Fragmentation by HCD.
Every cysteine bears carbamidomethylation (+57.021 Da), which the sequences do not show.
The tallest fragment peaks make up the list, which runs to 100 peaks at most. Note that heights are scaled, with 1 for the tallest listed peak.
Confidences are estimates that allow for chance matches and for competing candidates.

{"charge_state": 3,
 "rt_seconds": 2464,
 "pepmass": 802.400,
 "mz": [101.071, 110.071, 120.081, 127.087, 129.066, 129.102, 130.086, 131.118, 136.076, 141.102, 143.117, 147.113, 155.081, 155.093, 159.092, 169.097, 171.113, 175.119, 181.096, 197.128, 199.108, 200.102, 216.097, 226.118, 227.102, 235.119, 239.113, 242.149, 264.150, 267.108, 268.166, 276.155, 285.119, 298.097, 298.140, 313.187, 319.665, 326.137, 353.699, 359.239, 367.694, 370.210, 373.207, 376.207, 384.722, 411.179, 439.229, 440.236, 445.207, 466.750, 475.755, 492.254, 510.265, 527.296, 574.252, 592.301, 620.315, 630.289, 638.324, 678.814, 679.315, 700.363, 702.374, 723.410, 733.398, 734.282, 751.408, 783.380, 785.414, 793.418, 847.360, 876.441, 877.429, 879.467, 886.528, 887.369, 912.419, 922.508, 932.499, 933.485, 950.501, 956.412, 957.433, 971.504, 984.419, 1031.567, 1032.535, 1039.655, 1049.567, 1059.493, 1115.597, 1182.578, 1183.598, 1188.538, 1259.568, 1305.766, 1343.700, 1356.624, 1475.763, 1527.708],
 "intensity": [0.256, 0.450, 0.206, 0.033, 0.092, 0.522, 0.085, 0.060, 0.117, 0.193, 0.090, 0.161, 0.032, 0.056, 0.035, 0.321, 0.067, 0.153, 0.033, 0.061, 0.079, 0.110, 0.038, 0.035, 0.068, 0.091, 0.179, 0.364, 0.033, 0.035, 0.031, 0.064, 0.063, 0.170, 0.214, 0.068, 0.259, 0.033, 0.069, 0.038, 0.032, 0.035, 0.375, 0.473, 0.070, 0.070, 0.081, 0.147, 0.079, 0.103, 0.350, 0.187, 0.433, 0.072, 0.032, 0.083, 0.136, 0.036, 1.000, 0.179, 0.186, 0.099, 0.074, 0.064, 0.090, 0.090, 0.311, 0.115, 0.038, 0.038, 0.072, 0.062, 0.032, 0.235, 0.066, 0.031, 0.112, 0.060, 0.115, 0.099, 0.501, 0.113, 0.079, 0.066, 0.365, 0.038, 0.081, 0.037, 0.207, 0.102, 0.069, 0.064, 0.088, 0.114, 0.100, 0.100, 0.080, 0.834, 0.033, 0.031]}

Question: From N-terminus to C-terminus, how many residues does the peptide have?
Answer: 21 residues in total.

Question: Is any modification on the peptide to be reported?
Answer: Modifications to report: none.

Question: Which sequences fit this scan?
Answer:
* HTSLAQLQAVPAEFECIHPEK [0.99]

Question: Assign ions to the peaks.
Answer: 101.071: imm. Q, 110.071: imm. H, 120.081: imm. F, 129.102: y1-H2O, 130.086: y1-NH3, 141.102: internal PA-CO, 143.117: internal AV-CO, 147.113: y1, 169.097: internal PA, 171.113: internal AV, 197.128: internal VP, 199.108: internal PE-CO, 200.102: internal AQ, 227.102: internal PE, 235.119: internal HP, 239.113: b2, 242.149: internal QL, 268.166: internal AVP, 276.155: y2, 298.140: internal PAE, 313.187: internal LAQ, 319.665: b6 2+, 367.694: b7-NH3 2+, 370.210: internal QLQ, 373.207: y3, 376.207: b7 2+, 411.179: internal CIH, 439.229: b4, 440.236: b8 2+, 445.207: internal PAEF, 466.750: b9-H2O 2+, 475.755: b9 2+, 492.254: b5-H2O, 510.265: b5, 574.252: internal PAEFE, 620.315: b6-H2O, 630.289: y10 2+, 638.324: b6, 678.814: y11 2+, 679.315: y11 2+ isotope, 723.410: a7, 733.398: b7-H2O, 734.282: internal PAEFEC, 751.408: b7, 783.380: y6, 879.467: b8, 912.419: y7, 922.508: a9, 932.499: b9-H2O, 933.485: b9-NH3, 950.501: b9, 1031.567: b10-H2O, 1049.567: b10, 1059.493: y8, 1188.538: y9, 1259.568: y10, 1356.624: y11, 1475.763: b14-H2O